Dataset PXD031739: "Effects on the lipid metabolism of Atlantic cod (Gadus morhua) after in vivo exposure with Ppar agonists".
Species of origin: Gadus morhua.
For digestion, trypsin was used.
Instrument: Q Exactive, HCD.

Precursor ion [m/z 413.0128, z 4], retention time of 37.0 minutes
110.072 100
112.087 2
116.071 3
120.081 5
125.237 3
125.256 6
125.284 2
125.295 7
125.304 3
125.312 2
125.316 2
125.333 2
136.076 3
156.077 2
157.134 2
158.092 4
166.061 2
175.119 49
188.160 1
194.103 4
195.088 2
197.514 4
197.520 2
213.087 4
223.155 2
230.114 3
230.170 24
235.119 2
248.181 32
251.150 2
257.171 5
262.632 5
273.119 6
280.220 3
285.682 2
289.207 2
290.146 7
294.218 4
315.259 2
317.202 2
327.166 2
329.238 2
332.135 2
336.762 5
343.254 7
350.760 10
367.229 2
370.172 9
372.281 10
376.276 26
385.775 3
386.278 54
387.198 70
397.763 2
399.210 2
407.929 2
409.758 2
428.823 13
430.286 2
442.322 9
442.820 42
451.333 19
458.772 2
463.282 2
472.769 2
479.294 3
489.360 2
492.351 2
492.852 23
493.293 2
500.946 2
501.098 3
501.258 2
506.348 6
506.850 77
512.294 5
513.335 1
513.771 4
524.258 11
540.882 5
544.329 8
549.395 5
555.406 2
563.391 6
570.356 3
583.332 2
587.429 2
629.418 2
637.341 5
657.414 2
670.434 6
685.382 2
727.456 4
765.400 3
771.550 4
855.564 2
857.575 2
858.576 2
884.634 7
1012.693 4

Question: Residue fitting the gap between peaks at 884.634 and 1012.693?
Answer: The spacing comes out at 128.059. That corresponds to glutamine (Q), residue mass 128.059.

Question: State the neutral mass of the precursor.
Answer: 1648.022 Da; that is (m/z − 1.00728) times 4.

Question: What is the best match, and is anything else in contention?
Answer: (+229.16)-K(+229.16)LALQLHPDR - 99%

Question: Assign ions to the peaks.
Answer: 175.119 y1, 290.146 y2, 387.198 y3, 194.103 y3 2+, 524.258 y4, 262.632 y4 2+, 637.341 y5, 765.400 y6, 587.429 b1, 294.218 b1 2+, 350.760 b2 2+, 771.550 b3, 386.278 b3 2+, 884.634 b4, 442.820 b4 2+, 1012.693 b5, 506.850 b5 2+, 563.391 b6 2+, 158.092 y1-NH3, 273.119 y2-NH3, 370.172 y3-NH3, 213.087 int. PD, 223.155 int. LH-CO, 235.119 int. HP, 251.150 int. LH, 110.072 imm H, 112.087 imm R-NH3, 230.170 tag ion

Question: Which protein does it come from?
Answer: DnaJ homolog subfamily B member 11 (DNAJB11, A0A8C4Z4T3), residues 49 to 58.

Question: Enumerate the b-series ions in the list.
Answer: b1, b2, b3, b4, b5 and b6.

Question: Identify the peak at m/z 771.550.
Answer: mz=771.550; ion=b3; description=the first 3 residues (KLA), charge 1+

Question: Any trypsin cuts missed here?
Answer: The chain stayed uncut after K1, which makes 1.